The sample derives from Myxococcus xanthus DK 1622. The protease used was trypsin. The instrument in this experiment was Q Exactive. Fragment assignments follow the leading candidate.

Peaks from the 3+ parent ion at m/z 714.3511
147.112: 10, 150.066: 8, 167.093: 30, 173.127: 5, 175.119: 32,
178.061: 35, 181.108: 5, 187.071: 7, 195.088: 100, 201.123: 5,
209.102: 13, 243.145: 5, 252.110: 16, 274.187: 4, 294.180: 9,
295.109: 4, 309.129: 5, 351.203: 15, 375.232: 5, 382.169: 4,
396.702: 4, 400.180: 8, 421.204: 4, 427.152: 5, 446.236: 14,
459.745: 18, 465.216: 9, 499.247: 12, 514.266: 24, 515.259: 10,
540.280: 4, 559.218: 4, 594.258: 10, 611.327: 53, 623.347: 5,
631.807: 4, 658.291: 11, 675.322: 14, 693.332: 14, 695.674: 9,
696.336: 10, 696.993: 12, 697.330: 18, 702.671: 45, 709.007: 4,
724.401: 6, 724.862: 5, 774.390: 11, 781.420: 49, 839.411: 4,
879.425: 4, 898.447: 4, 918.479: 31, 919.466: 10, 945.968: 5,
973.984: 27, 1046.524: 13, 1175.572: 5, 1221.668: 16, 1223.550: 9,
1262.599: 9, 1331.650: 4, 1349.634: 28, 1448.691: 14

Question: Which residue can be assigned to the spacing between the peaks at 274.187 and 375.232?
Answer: Difference 101.045, in line with threonine (T) (residue mass 101.048).

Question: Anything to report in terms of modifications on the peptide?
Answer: Nope.

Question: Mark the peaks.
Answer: 175.12 is y1 +R; 274.19 is y2 +V; 375.23 is y3 +T; 623.35 is y5 +TF; 724.40 is y6 +T; 781.42 is y7 +G; 918.48 is y8 +H; 459.75 is y8++; 1046.52 is y9 +Q; 1175.57 is y10 +E; 1262.60 is y11 +S; 631.81 is y11++; 1349.63 is y12 +S; 675.32 is y12++; 1448.69 is y13 +V; 724.86 is y13++; 774.39 is y14++ +V; 973.98 is y19++; 195.09 is b2 +GH; 252.11 is b3 +G; 309.13 is b4 +G; 465.22 is b6 +GV; 594.26 is b7 +E; 693.33 is b8 +V; 396.70 is b9++ +V; 879.43 is b10 +S; 1223.55 is b13 +SEQ; 515.26 is y9-NH3++; 1331.65 is y12-H2O; 167.09 is a2; 173.13 is internal TV-CO; 201.12 is internal TV

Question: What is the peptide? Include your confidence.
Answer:
1. GHGGGVEVVSSEQHGTTFTVR (confidence 99%)